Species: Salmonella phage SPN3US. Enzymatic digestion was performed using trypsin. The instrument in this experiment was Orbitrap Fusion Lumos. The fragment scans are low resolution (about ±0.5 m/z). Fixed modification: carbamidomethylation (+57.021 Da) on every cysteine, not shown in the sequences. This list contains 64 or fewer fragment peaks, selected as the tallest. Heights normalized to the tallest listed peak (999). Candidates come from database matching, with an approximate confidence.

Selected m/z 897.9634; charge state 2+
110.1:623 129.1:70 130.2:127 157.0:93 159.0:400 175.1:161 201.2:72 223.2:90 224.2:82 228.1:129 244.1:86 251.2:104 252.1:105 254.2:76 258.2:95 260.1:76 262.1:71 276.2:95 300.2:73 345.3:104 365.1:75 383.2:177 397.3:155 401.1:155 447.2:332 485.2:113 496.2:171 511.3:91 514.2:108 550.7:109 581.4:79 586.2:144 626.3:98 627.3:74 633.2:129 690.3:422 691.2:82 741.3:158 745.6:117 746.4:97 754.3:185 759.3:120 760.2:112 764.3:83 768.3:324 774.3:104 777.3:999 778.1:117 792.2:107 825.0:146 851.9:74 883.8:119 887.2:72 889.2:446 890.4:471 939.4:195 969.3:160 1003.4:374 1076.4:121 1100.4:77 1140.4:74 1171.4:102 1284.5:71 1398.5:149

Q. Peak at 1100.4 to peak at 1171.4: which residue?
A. The match is alanine (A): gap 71.0, residue mass 71.0.

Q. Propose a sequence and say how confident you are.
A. RPVSADDVEMALNHIK
Confidence: firm

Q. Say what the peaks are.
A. 110.1 = immonium H, 254.2 = b2, 260.1 = y2, 397.3 = y3, 485.2 = b9(2+), 511.3 = y4 or b5, 550.7 = b10(2+), 586.2 = b11(2+), 626.3 = b6, 741.3 = b7, 768.3 = b14(2+), 825.0 = b15(2+), 889.2 = precursor-H2O(2+), 969.3 = b9, 1100.4 = b10, 1171.4 = b11, 1398.5 = b13

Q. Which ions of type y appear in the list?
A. y2 and y3.

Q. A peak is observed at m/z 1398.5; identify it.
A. The peak at m/z 1398.5 belongs to b13, i.e. the first 13 residues (RPVSADDVEMALN), charge 1+.

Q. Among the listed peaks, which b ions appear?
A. b2, b6, b7, b9, b10, b11, b13, b14 and b15.